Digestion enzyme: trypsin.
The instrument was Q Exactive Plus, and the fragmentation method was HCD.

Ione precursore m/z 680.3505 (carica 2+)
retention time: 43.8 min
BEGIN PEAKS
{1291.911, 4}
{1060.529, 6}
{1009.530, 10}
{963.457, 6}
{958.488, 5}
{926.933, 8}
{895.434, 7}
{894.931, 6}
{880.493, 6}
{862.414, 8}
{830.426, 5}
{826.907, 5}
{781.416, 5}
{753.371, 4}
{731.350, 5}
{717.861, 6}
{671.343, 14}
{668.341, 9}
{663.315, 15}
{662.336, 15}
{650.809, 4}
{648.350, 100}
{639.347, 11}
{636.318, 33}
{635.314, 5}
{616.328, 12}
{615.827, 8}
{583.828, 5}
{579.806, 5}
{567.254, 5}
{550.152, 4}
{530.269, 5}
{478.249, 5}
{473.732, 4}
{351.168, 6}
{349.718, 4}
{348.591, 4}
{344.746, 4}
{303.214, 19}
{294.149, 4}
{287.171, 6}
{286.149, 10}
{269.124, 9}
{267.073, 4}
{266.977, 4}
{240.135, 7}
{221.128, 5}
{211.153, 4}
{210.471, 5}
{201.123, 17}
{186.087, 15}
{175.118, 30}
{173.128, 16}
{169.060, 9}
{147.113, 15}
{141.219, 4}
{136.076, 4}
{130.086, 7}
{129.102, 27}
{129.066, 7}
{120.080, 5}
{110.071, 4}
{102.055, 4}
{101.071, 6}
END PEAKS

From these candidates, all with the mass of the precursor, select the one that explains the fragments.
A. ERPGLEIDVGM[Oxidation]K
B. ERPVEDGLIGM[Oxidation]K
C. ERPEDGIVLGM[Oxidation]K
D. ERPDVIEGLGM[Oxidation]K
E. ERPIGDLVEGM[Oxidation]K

Which one? E, ERPIGDLVEGM[Oxidation]K.

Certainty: very high
Fragment assignments: 648.35 parent-CH4SO 2+; 129.10 y1-H2O; 147.11 y1; 671.34 parent-H2O 2+; 616.33 y11 2+ isotope; 286.15 b2; 1009.53 b9; 668.34 b6; 269.12 b2-NH3; 615.83 y11 2+; 130.09 y1-NH3; 351.17 y3; 287.17 y3-CH4SO; 880.49 b8; 781.42 b7; 583.83 y11-CH4SO 2+; 102.06 a1; 294.15 y2